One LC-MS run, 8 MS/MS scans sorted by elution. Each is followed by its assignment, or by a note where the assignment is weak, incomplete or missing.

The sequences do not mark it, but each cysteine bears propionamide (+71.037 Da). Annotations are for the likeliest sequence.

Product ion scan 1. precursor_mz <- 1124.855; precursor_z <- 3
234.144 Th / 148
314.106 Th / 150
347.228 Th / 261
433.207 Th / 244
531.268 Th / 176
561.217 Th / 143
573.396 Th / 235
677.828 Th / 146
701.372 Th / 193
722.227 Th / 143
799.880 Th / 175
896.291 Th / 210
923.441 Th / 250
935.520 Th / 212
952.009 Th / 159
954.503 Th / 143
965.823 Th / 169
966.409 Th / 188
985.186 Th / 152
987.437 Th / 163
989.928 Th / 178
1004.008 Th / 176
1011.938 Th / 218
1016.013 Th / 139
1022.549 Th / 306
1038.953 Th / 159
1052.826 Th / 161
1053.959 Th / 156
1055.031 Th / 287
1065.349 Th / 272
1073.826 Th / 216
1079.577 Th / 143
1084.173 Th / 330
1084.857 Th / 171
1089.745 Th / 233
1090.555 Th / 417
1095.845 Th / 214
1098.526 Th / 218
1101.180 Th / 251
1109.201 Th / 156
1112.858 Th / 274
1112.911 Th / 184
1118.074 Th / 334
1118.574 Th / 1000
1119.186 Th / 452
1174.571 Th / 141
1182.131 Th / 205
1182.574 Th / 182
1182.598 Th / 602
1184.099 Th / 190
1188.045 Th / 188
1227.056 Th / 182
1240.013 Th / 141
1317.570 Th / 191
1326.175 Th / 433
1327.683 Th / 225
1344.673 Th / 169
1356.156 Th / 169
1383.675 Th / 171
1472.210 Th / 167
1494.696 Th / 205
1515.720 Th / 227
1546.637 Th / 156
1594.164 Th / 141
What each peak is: 234.144 [y2 +SK], 347.228 [y3 +I], 573.396 [y5 +LL], 935.520 [y9], 1022.549 [y10 +S], 1079.577 [y11 +G], 952.009 [y20 2+], 1118.074 [y23 2+ +GFQ], 1182.598 [y24 2+ +Q(deam)], 1326.175 [y26 2+ +CL], 1383.675 [y27 2+ +D], 1052.826 [y30 3+ +ESC], 722.227 [b6], 1119.186 [parent-NH3 3+]
Putative peptide: ESESCDCLQ(deam)GFQLTHSLGGGTGSGM(ox)GTLLISK
Confidence: low
Other contenders: ESESCDCLQGFQ(deam)LTHSLGGGTGSGM(ox)GTLLISK [very low]
Too few site-determining ions to place the modification firmly.

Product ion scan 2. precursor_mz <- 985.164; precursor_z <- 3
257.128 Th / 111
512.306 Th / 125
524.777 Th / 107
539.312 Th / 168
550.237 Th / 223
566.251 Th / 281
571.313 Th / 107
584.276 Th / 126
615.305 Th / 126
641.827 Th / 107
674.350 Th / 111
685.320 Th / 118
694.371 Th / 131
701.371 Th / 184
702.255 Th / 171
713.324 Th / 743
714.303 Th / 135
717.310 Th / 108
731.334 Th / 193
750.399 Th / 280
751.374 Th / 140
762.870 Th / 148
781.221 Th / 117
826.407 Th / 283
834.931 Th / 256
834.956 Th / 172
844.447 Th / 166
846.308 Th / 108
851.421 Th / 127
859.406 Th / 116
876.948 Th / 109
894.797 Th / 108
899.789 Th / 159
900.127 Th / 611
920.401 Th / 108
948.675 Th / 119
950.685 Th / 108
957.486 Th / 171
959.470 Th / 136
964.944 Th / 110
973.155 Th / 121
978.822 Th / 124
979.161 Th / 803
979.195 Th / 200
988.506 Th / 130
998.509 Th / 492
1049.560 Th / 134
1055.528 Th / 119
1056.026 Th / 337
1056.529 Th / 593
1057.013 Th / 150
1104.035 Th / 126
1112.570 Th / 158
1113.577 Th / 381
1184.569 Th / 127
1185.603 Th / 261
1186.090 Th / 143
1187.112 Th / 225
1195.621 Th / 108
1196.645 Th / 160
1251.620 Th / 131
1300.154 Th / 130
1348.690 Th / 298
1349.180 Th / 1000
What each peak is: 539.312 [y4], 750.399 [y6 +PN], 524.777 [y9 2+ +ANL], 1195.621 [y10 +F], 834.931 [y15 2+], 998.509 [y18 2+ +PET], 1055.528 [y19 2+ +N], 1185.603 [y21 2+ +FI], 1300.154 [y23 2+ +TQ], 1348.690 [y24 2+ +P], 257.128 [b2 +QQ], 957.486 [b8], 876.948 [y16-NH3 2+], 566.251 [b5-NH3], 713.324 [b6-NH3], 826.407 [b7-NH3], 978.822 [parent-H2O 3+], 979.161 [parent-NH3 3+], 1056.026 [y19 2+ iso1], 1056.529 [y19 2+ iso2], 1349.180 [y24 2+ iso1]
Putative peptide: QQPTQFINPETPGYVGFANLPNQVHR via the M+1 peak
Confidence: low
Other contenders: Q(deam)QPTQFINPETPGYVGFANLPNQVHR [very low]; QQPTQ(deam)FINPETPGYVGFANLPNQVHR [very low]; QQPTQFIN(deam)PETPGYVGFANLPNQVHR [very low]

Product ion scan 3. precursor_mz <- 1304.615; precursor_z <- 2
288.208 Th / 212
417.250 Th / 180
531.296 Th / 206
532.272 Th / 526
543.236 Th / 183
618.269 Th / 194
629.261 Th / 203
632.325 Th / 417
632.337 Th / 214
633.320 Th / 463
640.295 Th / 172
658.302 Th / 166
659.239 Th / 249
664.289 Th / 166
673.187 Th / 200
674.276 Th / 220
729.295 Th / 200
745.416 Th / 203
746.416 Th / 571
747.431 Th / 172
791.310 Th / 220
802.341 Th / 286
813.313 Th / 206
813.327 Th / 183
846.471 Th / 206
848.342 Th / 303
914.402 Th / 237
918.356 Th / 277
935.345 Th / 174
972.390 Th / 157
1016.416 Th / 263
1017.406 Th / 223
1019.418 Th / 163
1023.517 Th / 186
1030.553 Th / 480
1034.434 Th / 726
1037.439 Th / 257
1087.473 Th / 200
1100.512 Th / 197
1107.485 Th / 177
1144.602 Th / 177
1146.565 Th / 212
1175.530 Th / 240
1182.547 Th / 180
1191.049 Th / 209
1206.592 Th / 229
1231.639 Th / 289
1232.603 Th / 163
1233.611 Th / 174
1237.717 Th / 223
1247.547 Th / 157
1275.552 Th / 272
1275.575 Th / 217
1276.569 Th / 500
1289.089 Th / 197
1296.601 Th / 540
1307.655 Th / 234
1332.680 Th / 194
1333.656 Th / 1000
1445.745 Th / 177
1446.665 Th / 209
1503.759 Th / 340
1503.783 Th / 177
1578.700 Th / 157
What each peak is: 288.208 [y2 +LR], 417.250 [y3 +E], 532.272 [y4 +N(deam)], 633.320 [y5 +T], 746.416 [y6 +L], 1030.553 [y9 +ANV], 1232.603 [y11 +SD], 1333.656 [y12 +T], 1503.759 [y14 +GI], 1191.049 [y22 2+], 674.276 [b6], 848.342 [b7 +C], 935.345 [b8 +S], 1034.434 [b9 +V], 1275.575 [b12 +AGI], 1578.700 [b15 +TSD], 1182.547 [y22-NH3 2+], 1016.416 [b9-H2O], 1017.406 [b9-NH3], 1087.473 [b10-H2O], 1233.611 [y11 iso1]
Putative peptide: LNEDMACSVAGITSDANVLTN(deam)ELR
Confidence: fairly high
Other contenders: LNEDMACSVAGITSDANVLTNELR(cit) [very low]
Too few site-determining ions to place the modification firmly.
PTMs: deamidation on N21
Matched intensity: 42%
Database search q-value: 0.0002

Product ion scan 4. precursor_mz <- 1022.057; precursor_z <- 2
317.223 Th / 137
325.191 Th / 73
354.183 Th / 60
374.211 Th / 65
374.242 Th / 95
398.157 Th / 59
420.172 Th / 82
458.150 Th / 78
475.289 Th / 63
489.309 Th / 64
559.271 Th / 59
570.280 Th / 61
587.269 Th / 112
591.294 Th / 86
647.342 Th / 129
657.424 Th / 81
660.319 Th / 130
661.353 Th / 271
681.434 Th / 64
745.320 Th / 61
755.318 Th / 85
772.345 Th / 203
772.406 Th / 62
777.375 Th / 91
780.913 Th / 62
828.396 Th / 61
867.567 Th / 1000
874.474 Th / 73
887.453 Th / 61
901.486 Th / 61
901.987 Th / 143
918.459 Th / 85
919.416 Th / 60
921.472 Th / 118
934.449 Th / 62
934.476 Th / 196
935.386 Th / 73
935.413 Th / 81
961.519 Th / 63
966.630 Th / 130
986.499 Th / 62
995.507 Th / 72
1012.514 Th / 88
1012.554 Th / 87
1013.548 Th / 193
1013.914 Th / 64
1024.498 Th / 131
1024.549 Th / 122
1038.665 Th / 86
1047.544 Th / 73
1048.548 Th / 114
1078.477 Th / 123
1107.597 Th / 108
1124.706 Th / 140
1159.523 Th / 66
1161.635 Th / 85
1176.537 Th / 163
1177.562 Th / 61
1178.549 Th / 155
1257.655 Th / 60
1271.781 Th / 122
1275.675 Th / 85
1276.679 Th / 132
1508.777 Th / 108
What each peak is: 317.223 [y3 +GLK], 657.424 [y6 +NLI], 867.567 [y8 +PL], 966.630 [y9 +V], 1124.706 [y11 +SA], 1271.781 [y12 +F], 901.486 [y18 2+], 587.269 [b6], 772.345 [b8 +GQ], 919.416 [b9 +F], 1176.537 [b12 +SAV], 755.318 [b8-NH3], 1159.523 [b12-NH3], 559.271 [a6], 1013.548 [parent-NH3 2+]
Putative peptide: LQGGGCGQFSAVPLNLIGLK
Confidence: fairly high
Other contenders: none
PTMs: only the fixed ones
Matched intensity: 37%
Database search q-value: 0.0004
Peptide ends: one end was not made by the enzyme

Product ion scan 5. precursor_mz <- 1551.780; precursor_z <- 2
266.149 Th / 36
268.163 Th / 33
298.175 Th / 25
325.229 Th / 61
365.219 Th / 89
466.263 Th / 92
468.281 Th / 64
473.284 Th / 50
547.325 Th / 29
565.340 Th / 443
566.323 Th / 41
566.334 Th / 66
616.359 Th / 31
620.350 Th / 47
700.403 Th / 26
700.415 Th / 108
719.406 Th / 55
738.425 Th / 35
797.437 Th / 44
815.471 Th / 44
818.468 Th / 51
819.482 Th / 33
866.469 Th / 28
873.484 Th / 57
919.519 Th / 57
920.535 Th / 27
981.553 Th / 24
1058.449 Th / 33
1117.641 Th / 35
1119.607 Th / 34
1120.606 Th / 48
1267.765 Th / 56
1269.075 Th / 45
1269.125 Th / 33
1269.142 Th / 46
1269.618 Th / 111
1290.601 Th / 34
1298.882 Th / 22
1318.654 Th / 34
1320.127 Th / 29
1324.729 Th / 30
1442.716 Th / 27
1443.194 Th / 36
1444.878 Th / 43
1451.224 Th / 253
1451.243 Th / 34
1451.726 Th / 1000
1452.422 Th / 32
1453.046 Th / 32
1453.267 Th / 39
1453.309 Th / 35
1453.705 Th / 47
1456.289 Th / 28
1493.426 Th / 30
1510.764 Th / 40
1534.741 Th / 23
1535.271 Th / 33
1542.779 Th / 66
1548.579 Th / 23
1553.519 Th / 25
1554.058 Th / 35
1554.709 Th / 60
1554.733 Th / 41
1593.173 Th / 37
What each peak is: 473.284 [y4], 700.415 [y6 +LN], 1119.607 [y10], 1269.125 [y24 2+], 1318.654 [y25 2+ +V], 1451.224 [y28 2+ +PPA], 298.175 [b3 +TVP], 466.263 [b5 +PA], 565.340 [b6 +V], 719.406 [b8 +PG], 818.468 [b9 +V], 919.519 [b10 +T], 797.437 [y7-NH3], 1442.716 [y28-NH3 2+], 547.325 [b6-H2O], 1542.779 [parent-NH3 2+], 266.149 [int PPA], 365.219 [int VPPA], 1120.606 [y10 iso1], 1269.618 [y24 2+ iso1], 1451.726 [y28 2+ iso1]
Putative peptide: TVPPAVPGVTFLSGGQSEEEASFNLNAINR via the M+1 peak
Confidence: medium
Other contenders: none

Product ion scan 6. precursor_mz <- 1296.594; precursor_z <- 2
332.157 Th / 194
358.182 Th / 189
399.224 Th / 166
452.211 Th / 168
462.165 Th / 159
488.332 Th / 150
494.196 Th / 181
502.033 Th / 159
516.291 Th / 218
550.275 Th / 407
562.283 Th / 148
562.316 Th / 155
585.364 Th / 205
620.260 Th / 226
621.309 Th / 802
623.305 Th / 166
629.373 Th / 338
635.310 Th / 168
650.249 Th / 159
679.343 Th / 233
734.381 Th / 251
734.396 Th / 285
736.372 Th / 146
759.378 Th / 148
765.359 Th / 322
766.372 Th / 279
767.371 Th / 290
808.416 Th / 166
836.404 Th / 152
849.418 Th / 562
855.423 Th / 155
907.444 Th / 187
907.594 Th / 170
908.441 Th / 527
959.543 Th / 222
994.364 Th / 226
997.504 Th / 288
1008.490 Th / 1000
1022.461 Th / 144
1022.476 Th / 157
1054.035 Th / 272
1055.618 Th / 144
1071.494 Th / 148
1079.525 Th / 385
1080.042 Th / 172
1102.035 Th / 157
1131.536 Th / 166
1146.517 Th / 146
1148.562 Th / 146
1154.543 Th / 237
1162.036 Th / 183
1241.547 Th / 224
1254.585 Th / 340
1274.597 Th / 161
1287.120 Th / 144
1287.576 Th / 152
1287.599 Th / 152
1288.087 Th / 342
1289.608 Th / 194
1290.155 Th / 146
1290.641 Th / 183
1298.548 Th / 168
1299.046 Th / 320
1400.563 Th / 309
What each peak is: 765.359 [y7], 836.404 [y8 +A], 907.444 [y9 +A], 1008.490 [y10 +T], 1079.525 [y11 +A], 1071.494 [y20 2+], 550.275 [b4], 621.309 [b5 +A], 734.396 [b6 +L], 849.418 [b7 +D], 399.224 [y3-H2O], 1287.599 [parent-H2O 2+], 1288.087 [parent-NH3 2+]
Putative peptide: LCYVALDFEQEMATAASSSSLEK(fo)
Confidence: very low
Other contenders: none

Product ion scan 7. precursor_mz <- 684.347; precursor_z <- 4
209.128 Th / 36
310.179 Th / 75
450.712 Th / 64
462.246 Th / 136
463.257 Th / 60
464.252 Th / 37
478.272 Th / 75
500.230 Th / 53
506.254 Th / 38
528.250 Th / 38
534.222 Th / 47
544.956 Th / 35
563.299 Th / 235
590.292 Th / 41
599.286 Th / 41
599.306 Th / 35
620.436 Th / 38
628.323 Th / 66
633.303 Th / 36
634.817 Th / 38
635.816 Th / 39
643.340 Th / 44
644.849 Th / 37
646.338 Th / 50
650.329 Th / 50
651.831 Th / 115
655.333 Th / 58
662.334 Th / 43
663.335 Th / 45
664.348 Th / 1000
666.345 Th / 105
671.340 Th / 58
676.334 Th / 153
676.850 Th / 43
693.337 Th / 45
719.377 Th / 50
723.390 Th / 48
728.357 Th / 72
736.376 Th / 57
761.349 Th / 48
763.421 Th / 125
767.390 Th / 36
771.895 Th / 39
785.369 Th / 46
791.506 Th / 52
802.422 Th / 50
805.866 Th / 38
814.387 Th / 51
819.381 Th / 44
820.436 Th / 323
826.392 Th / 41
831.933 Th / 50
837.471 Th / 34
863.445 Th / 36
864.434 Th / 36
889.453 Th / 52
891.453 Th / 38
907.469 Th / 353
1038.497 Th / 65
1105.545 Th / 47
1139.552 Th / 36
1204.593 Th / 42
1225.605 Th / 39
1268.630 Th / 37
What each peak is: 462.246 [y3 +CLR], 563.299 [y4 +T], 664.348 [y5 +T], 763.421 [y6 +V], 820.436 [y7 +G], 907.469 [y8 +S], 1038.497 [y9 +M], 1139.552 [y10 +T], 1225.605 [b11], 719.377 [b13 2+ +LV], 646.338 [y5-H2O], 802.422 [y7-H2O], 889.453 [y8-H2O], 209.128 [b2-H2O], 310.179 [b3-H2O], 671.340 [b6-H2O], 728.357 [b7-H2O], 534.222 [int PTYGD]
Putative peptide: LP(ox)TPTYGDLNHLVSATMSGVTTCLR
Confidence: very low
Other contenders: LPTP(ox)TYGDLNHLVSATMSGVTTCLR [very low]
Too few site-determining ions to place the modification firmly.

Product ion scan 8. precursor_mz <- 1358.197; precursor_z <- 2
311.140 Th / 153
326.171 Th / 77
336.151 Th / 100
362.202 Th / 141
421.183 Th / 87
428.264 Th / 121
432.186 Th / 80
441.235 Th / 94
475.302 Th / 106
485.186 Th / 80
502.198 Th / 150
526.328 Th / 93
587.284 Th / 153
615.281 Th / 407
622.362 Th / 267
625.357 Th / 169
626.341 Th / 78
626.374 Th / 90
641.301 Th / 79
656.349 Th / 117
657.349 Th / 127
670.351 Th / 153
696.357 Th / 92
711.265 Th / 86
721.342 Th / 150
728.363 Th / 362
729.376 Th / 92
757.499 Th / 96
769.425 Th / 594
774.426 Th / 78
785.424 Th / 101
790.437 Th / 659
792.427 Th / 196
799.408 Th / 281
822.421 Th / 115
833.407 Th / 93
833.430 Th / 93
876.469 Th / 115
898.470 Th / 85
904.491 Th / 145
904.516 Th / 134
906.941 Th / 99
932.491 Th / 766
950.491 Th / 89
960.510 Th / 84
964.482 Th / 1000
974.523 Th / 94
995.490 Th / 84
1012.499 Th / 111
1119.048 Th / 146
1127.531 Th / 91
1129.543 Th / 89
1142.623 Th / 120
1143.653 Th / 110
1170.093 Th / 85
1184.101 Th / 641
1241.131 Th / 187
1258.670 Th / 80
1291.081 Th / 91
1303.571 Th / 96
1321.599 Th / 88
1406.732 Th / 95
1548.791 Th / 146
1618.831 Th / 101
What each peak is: 790.437 [y7], 964.482 [y8 +C], 362.202 [b3 +YVV], 622.362 [b5 +LF], 769.425 [b6 +F], 932.491 [b7 +Y], 1142.623 [b9 +PL], 904.491 [a7], 326.171 [int PLD], 441.235 [int PTEI], 502.198 [int CPTE], 625.357 [int PTEIIA]
Putative peptide: YVVLFFYPLDFTFVCPTEIIAF
Confidence: fairly high
Other contenders: none
PTMs: only the fixed ones
Matched intensity: 38%
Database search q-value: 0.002
Peptide ends: one end was not made by the enzyme

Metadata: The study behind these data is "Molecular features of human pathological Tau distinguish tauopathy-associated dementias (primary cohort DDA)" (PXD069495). Species: Homo sapiens. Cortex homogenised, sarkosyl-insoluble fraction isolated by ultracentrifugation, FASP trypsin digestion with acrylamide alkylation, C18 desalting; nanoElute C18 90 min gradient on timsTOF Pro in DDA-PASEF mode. Recorded for this sample: material: cerebral cortex; clinical group: Alzheimer disease; extract: sarkosyl-insoluble fraction. The protease used was trypsin. The mass spectrometer used for acquisition was timsTOF Pro.